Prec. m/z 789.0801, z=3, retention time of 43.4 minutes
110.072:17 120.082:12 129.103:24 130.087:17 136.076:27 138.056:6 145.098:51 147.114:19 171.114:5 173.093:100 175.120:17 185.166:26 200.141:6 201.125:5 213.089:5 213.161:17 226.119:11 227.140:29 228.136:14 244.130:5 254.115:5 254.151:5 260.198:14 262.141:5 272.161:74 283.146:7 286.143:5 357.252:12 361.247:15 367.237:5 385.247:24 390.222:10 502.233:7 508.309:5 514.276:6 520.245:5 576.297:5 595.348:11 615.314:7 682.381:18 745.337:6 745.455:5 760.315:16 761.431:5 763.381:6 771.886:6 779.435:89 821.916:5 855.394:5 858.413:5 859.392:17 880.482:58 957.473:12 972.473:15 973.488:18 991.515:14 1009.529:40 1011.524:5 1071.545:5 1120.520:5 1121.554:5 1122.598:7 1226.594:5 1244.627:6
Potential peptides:
  TAVIVDKDTGENLETPSSFTIK | 0.99
Mods: none | Formula: C103H169N25O38 | Bonds covered: 11 of 21 | Protein match: Cadherin-5 (CDH5, P33151) | Position in protein: 119-140 | Species: Homo sapiens | Neutral mass: 2364.218 Da | Residues whose order the peaks leave open: T1-A2, V5-L13, S18-F19
Labelled peaks: 120.082 is immonium F, 129.103 is y1-H2O, 130.087 is y1-NH3, 145.098 is a2, 147.114 is y1, 171.114 is internal AV, 173.093 is b2, 185.166 is internal VI-CO, 200.141 is internal NL-CO, 213.161 is internal VI, 228.136 is internal NL, 244.130 is internal DK, 254.151 is b3-H2O, 260.198 is y2, 272.161 is b3, 286.143 is internal TPS, 357.252 is a4, 361.247 is y3, 367.237 is b4-H2O, 385.247 is b4, 390.222 is y7^2+, 520.245 is internal PSSFT, 595.348 is y5, 682.381 is y6, 761.431 is y7-H2O, 779.435 is y7, 880.482 is y8, 991.515 is y9-H2O, 1009.529 is y9, 1226.594 is b12-NH3

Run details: The sample is from Homo sapiens. The method of fragmentation was HCD.